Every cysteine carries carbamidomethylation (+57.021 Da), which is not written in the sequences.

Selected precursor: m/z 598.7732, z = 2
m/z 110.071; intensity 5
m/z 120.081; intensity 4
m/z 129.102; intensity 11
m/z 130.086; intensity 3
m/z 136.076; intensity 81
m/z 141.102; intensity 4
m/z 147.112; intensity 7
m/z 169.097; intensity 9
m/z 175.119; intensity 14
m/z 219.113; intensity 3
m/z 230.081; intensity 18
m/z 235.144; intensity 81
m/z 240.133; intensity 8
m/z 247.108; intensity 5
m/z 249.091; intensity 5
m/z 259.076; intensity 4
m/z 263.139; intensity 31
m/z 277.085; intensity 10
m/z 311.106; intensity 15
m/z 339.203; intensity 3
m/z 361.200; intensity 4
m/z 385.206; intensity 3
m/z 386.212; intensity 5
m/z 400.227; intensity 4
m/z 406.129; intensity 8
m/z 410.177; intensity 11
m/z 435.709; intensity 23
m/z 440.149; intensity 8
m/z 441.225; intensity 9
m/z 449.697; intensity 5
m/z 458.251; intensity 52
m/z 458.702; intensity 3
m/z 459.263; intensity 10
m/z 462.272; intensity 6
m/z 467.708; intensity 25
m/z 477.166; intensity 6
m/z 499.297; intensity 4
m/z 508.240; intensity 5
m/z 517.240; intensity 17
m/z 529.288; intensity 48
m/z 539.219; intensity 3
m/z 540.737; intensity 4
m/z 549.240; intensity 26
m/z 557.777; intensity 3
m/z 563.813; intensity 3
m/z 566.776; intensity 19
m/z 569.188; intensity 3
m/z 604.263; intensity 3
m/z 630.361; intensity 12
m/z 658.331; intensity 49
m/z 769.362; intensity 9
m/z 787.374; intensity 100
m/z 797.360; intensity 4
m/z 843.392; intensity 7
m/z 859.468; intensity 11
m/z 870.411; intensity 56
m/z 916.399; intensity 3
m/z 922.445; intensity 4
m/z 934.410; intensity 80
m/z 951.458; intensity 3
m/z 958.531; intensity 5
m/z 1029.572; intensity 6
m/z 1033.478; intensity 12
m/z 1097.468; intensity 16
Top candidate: VYM[Oxidation]EEAPWR - 0.99
Modified residues: oxidation on M3
Monoisotopic mass: 1195.5332 Da
Mass error: -1.1 ppm
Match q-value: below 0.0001
Stretches of unproven order: none
Explained peaks: imm. Y 136.076 | int. AP-CO 141.102 | int. AP 169.097 | y1 175.119 | a2 235.144 | int. M[Oxidation]E-CO 249.091 | int. M[Oxidation]E-H2O 259.076 | b2 263.139 | int. M[Oxidation]E 277.085 | int. YM[Oxidation] 311.106 | y2 361.200 | int. M[Oxidation]EE 406.129 | b3 410.177 | y7-CH4SO^2 435.709 | int. YM[Oxidation]E 440.149 | y3-NH3 441.225 | y3 458.251 | y7-H2O^2 458.702 | y7^2 467.708 | int. M[Oxidation]EEA 477.166 | y8-CH4SO^2 517.240 | y4 529.288 | b4 539.219 | y8^2 549.240 | parent-CH4SO^2 566.776 | int. YM[Oxidation]EE 569.188 | b5-CH4SO 604.263 | y5 658.331 | y6-H2O 769.362 | y6 787.374 | y7-CH4SO 870.411 | y7-H2O 916.399 | y7 934.410 | y8-CH4SO 1033.478 | y8 1097.468

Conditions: The sample comes from Scophthalmus maximus. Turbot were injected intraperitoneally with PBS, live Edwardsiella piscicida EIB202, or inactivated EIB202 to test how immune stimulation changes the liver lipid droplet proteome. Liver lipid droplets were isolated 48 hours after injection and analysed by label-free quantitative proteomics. Recorded for this sample: material: liver lipid droplets; time: 48 hours post-injection; treatment: PBS injection (control). Digest: trypsin. Note that the data were acquired on Q Exactive HF with HCD fragmentation.